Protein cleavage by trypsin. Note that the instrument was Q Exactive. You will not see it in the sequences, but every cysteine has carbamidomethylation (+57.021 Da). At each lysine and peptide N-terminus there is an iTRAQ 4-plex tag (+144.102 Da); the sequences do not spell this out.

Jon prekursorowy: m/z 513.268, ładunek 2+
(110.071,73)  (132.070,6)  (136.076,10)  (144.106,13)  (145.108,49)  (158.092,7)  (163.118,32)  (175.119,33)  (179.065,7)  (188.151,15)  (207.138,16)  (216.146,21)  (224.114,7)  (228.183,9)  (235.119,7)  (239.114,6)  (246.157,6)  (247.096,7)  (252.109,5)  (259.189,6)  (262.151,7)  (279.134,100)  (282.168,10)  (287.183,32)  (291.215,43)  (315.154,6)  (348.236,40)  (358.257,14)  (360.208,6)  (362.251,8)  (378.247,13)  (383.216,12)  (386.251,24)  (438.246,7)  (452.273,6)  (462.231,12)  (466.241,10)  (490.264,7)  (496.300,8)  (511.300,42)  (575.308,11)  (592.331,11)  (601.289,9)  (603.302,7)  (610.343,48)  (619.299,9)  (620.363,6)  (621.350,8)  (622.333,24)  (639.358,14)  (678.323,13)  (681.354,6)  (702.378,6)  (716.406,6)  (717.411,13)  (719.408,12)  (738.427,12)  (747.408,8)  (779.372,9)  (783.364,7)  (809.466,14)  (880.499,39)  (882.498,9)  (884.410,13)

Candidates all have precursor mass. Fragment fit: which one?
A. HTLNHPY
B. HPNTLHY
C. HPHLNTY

Best fit: A
A count of matched b and y ions gives 6 for A, 1 for B and 1 for C.

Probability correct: 95%
Peak labels:
  110.071 imm(H)
  136.076 imm(Y)
  145.108 tag ion
  279.134 y_2
  282.168 b_1
  383.216 b_2
  466.241 internal-TLNH
  496.300 b_3
  592.331 b_4-H2O
  610.343 b_4
  719.408 a_5
  747.408 b_5